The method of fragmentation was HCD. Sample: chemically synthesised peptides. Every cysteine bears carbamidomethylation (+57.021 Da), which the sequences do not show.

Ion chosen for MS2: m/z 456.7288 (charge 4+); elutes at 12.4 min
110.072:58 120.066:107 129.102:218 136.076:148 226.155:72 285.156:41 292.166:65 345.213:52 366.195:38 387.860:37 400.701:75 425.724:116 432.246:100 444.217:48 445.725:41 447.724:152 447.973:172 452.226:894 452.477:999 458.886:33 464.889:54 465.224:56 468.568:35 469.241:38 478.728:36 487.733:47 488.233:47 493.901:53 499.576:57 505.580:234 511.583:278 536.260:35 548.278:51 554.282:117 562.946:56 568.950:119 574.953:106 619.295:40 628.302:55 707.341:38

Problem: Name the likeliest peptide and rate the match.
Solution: {"YKEIEHSSPPSHSPKT": 0.99}

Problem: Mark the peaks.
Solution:
y(1) +T	120.066
y(3) +PK	345.213
y(4) +S	432.246
y(5)(2+) +H	285.156
y(8)(2+) +PPS	425.724
y(9)(2+) +S	469.241
y(11)(3+) +HS	387.860
y(13)(3+) +IE	468.568
y(14)(3+) +E	511.583
y(15)(3+) +K	554.282
b(2) +YK	292.166
b(6)(2+)	400.701
b(7)(2+) +S	444.217
b(8)(2+) +S	487.733
b(9)(2+) +P	536.260
b(11)(2+) +PS	628.302
b(12)(3+) +H	464.889
b(13)(3+) +S	493.901
b(15)(3+) +PK	568.950
b(8)-H2O(2+)	478.728
b(11)-H2O(2+)	619.295
precursor-H2O(4+)	452.226
precursor-NH3(4+)	452.477
internal PK	226.155
imm H	110.072
imm Y	136.076
b(12)(3+) isotope	465.224
b(8)(2+) isotope	488.233

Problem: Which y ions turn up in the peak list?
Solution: y1, y3, y4, y5, y8, y9, y11, y13, y14 and y15.

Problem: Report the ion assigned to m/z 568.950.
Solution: mz=568.950; ion=b(15)(3+); description=the first 15 residues (YKEIEHSSPPSHSPK), charge 3+

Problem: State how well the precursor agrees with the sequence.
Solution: Using the theoretical m/z of 456.7285, one obtains an error of +0.6 ppm.